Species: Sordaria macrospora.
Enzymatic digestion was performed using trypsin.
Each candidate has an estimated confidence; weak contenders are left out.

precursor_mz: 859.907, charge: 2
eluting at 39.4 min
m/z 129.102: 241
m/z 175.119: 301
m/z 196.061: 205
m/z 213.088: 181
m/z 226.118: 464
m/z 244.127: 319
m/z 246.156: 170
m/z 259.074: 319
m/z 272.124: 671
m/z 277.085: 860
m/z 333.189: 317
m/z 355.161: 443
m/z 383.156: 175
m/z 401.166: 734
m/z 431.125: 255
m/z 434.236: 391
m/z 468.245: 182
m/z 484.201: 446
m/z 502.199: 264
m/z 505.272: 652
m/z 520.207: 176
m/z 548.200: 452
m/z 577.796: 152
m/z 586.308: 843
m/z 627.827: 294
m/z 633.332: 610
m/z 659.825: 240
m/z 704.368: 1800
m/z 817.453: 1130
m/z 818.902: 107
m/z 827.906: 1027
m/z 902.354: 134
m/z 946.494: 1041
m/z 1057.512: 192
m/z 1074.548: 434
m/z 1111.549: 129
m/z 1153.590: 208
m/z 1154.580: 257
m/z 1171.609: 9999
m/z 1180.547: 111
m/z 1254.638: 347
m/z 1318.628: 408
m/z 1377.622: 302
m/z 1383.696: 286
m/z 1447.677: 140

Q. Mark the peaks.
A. 175.119 y1; 246.156 y2; 333.189 y3; 434.236 y4; 505.272 y5; 633.332 y6; 704.368 y7; 817.453 y8; 946.494 y9; 1074.548 y10; 1171.609 y11; 586.308 y11^2; 1318.628 y12; 659.825 y12^2; 1447.677 y13; 272.124 b3; 401.166 b4; 548.200 b5; 902.354 b8; 1153.590 y11-H2O; 1154.580 y11-NH3; 577.796 y11-NH3^2; 1254.638 y12-CH4SO; 627.827 y12-CH4SO^2; 383.156 b4-H2O; 484.201 b5-CH4SO; 244.127 a3; 520.207 a5; 827.906 prec-CH4SO^2; 226.118 int(PQ); 259.074 int(EM[+15.9949]-H2O); 277.085 int(EM[+15.9949]); 355.161 int(PQE); 468.245 int(PQEI); 502.199 int(EM[+15.9949]PQ)

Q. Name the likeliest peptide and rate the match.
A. DGVEM[+15.9949]PQEIAQATSAR
Match confidence: 0.99

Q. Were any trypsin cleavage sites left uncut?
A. Missed cleavages: none.